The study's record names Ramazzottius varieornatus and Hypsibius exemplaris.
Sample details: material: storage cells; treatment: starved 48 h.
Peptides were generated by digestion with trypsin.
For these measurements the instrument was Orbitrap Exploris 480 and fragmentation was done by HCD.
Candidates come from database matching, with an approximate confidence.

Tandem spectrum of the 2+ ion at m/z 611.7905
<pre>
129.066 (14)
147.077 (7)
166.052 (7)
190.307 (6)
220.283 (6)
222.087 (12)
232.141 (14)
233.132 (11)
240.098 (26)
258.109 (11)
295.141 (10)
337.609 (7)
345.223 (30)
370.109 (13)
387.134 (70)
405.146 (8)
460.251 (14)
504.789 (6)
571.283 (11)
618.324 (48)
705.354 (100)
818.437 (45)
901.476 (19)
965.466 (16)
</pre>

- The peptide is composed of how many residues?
  Peptide length = 11 residues.

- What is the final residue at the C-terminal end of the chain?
  Arginine (R).

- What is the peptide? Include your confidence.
  EQM[Oxidation]LSSADIGR
Match confidence: 99%

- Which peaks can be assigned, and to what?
  232.141 y2
345.223 y3
460.251 y4
618.324 y6
705.354 y7
818.437 y8
965.466 y9
258.109 b2
405.146 b3
901.476 y9-CH4SO
240.098 b2-H2O
387.134 b3-H2O

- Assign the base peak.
  m/z 705.354 is assigned as y7, that is, the last 7 residues (SSADIGR), charge 1+.

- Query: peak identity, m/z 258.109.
  The ion at m/z 258.109 is b2, corresponding to the first 2 residues (EQ), charge 1+.

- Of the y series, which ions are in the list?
  y2, y3, y4, y6, y7, y8 and y9.

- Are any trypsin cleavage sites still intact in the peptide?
  Missed sites: 0.